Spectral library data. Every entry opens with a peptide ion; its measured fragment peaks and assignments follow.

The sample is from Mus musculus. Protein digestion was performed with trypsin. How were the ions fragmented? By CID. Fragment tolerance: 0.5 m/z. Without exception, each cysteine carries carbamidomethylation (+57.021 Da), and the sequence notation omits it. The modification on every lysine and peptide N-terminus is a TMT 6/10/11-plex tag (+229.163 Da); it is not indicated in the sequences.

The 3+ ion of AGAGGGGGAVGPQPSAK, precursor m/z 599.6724
<pre>
mz 226.12 abund 6
mz 238.06 abund 1
mz 283.09 abund 9
mz 283.99 abund 1
mz 307.15 abund 2
mz 316.24 abund 23 y4²⁺
mz 376.24 abund 5 y1
mz 382.14 abund 2
mz 393.31 abund 9 b9²⁺
mz 411.26 abund 1
mz 419.79 abund 3
mz 428.00 abund 1
mz 428.70 abund 45 y6²⁺
mz 429.35 abund 6
mz 433.65 abund 1
mz 442.75 abund 34 b10²⁺
mz 447.24 abund 6 y2
mz 448.49 abund 6
mz 456.54 abund 2
mz 457.27 abund 100 y7²⁺
mz 471.19 abund 34 b11²⁺
mz 471.99 abund 3
mz 497.76 abund 1
mz 506.84 abund 23 y8²⁺
mz 519.80 abund 3 b12²⁺
mz 528.22 abund 7
mz 534.31 abund 2 y3
mz 540.30 abund 2
mz 548.66 abund 2
mz 564.23 abund 7
mz 569.99 abund 2
mz 571.05 abund 1
mz 572.85 abund 1
mz 574.66 abund 2
mz 577.48 abund 3
mz 583.63 abund 34 b13²⁺
mz 584.55 abund 3
mz 587.50 abund 2
mz 590.34 abund 3 y11-H2O²⁺
mz 591.29 abund 1
mz 592.90 abund 2
mz 593.63 abund 18 prec-H2O³⁺
mz 594.26 abund 2
mz 613.15 abund 2 y4-H2O
mz 630.17 abund 1
mz 631.23 abund 52 y4
mz 632.12 abund 10 y4 iso1
mz 633.31 abund 2
mz 666.67 abund 2
mz 670.46 abund 1
mz 675.87 abund 2
mz 702.35 abund 3 b16-H2O²⁺
mz 710.88 abund 2
mz 714.05 abund 3 b8
mz 759.37 abund 1
mz 784.13 abund 1
mz 785.31 abund 20 b9
mz 786.63 abund 1
mz 856.34 abund 15 y6
mz 857.25 abund 2 y6 iso1
mz 883.09 abund 2
mz 884.31 abund 57 b10
mz 885.37 abund 11 b10 iso1
mz 912.40 abund 1
mz 913.36 abund 16 y7
mz 914.33 abund 2 y7 iso1
mz 940.45 abund 2
mz 941.27 abund 25 b11
mz 942.24 abund 7 b11 iso1
mz 1012.48 abund 1
mz 1166.38 abund 12 b13
mz 1167.34 abund 5 b13 iso1
</pre>
Match probability: 99%

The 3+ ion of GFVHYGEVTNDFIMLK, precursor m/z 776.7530
<pre>
mz 376.16 abund 5 y1
mz 489.22 abund 5 y2
mz 490.27 abund 1 y2 iso1
mz 510.16 abund 2
mz 510.91 abund 1
mz 555.47 abund 1
mz 559.98 abund 5 b8²⁺
mz 601.16 abund 1
mz 602.24 abund 1
mz 620.20 abund 9 y3
mz 621.19 abund 3 y3 iso1
mz 658.38 abund 1
mz 667.45 abund 2
mz 670.11 abund 2
mz 717.13 abund 1
mz 719.88 abund 1
mz 724.44 abund 70 b11²⁺
mz 733.16 abund 4 y4
mz 734.11 abund 2 y4 iso1
mz 749.66 abund 1
mz 750.53 abund 100
mz 751.77 abund 1
mz 760.22 abund 4
mz 765.03 abund 1
mz 767.59 abund 1
mz 770.77 abund 3 prec-H2O³⁺
mz 784.51 abund 2
mz 798.61 abund 10 b12²⁺
mz 835.79 abund 1
mz 836.52 abund 1
mz 846.54 abund 2
mz 855.04 abund 19 b13²⁺
mz 880.32 abund 2 y5
mz 881.40 abund 1 y5 iso1
mz 920.63 abund 10 b14²⁺
mz 977.33 abund 8
mz 1110.17 abund 1
mz 1210.49 abund 1
mz 1211.42 abund 1
</pre>
Match probability: 99%

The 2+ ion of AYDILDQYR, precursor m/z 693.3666
<pre>
mz 230.15 abund 4
mz 301.24 abund 4
mz 343.18 abund 5
mz 376.19 abund 6
mz 438.14 abund 3
mz 448.12 abund 5 y3-H2O
mz 449.12 abund 3
mz 464.11 abund 5 b2
mz 466.13 abund 52 y3
mz 469.77 abund 6
mz 473.17 abund 63
mz 474.19 abund 12
mz 475.24 abund 4
mz 487.25 abund 6
mz 533.83 abund 4
mz 548.18 abund 12
mz 572.40 abund 3
mz 578.07 abund 3
mz 579.12 abund 56 b3
mz 579.97 abund 5 b3 iso1
mz 580.92 abund 3
mz 588.88 abund 3
mz 600.16 abund 3
mz 610.77 abund 3
mz 616.93 abund 3
mz 619.03 abund 3
mz 622.23 abund 3
mz 625.82 abund 4
mz 629.22 abund 16
mz 630.22 abund 4
mz 636.54 abund 4
mz 649.40 abund 3
mz 651.62 abund 3
mz 657.36 abund 4
mz 658.25 abund 33
mz 660.35 abund 5
mz 661.25 abund 29
mz 662.28 abund 8
mz 663.15 abund 3
mz 664.15 abund 3
mz 665.19 abund 3
mz 666.93 abund 10
mz 668.42 abund 26
mz 670.45 abund 3
mz 671.32 abund 6
mz 672.11 abund 34
mz 673.04 abund 3
mz 675.17 abund 6
mz 676.19 abund 7 y5-H2O
mz 678.22 abund 5
mz 679.50 abund 5
mz 681.67 abund 18
mz 684.43 abund 19 prec-H2O²⁺
mz 687.25 abund 10
mz 703.94 abund 3
mz 724.61 abund 11
mz 725.33 abund 11
mz 728.11 abund 3
mz 730.10 abund 3
mz 735.61 abund 3
mz 741.98 abund 7
mz 751.52 abund 7
mz 753.53 abund 14
mz 754.39 abund 3
mz 770.35 abund 5
mz 777.38 abund 3
mz 778.30 abund 3
mz 786.22 abund 4
mz 787.04 abund 5
mz 788.07 abund 3
mz 789.18 abund 4
mz 791.66 abund 3
mz 793.65 abund 6
mz 795.05 abund 3
mz 803.05 abund 100
mz 804.18 abund 4
mz 805.27 abund 7 b5
mz 807.16 abund 47 y6
mz 808.08 abund 8 y6 iso1
mz 824.43 abund 5
mz 827.16 abund 10
mz 828.25 abund 3
mz 851.40 abund 4
mz 855.55 abund 3
mz 868.39 abund 3
mz 920.24 abund 60 b6
mz 921.24 abund 4 b6 iso1
mz 922.20 abund 5 y7
mz 938.36 abund 5
mz 983.60 abund 3
mz 1048.61 abund 4
mz 1085.11 abund 4
mz 1139.33 abund 5
mz 1140.39 abund 4
mz 1156.25 abund 3
mz 1211.34 abund 5
mz 1228.46 abund 3
mz 1229.25 abund 3
mz 1230.27 abund 3
mz 1231.26 abund 5
</pre>
Match probability: 98%